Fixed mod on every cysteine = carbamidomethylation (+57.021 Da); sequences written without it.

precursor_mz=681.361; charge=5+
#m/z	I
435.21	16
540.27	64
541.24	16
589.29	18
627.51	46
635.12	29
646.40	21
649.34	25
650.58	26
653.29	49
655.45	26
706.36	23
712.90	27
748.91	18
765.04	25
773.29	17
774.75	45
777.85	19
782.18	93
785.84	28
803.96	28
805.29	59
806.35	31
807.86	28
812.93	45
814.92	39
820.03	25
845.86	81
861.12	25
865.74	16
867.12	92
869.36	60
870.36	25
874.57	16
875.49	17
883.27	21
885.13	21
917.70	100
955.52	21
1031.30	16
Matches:
* DYAERAVPEQIKHKVNEKGELVSEIVRHE	fairly confident, 90%
Modified residues: none
Formula: C148H240N44O48
Share of listed intensity explained: 49%
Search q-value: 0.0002
Neutral mass: 3401.769 Da
Residues the ladder does not order: D1-R5, P8-E9, I11-V15, N16-K18, G19-E20, L21-V22, V26-E29
Explained peaks:
y6+: 782.18
y22+++: 867.12
y4+: 540.27
y7+: 869.36
b7+: 805.29
y5+: 653.29
b20+++: 774.75
b7+ isotope: 806.35
b5+: 635.12
b18+++: 712.90
y14++: 820.03
y7+ isotope: 870.36
b6+: 706.36
y19+++: 748.91
y4+ isotope: 541.24
b9+: 1031.30
y7++: 435.21

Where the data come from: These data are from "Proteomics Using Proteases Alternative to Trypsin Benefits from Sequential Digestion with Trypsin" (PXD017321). Source species: Schizosaccharomyces pombe OY26. Fragmentation by CID; spectra measured on LTQ Orbitrap Elite. Expect fragment mass errors of up to 0.5 m/z.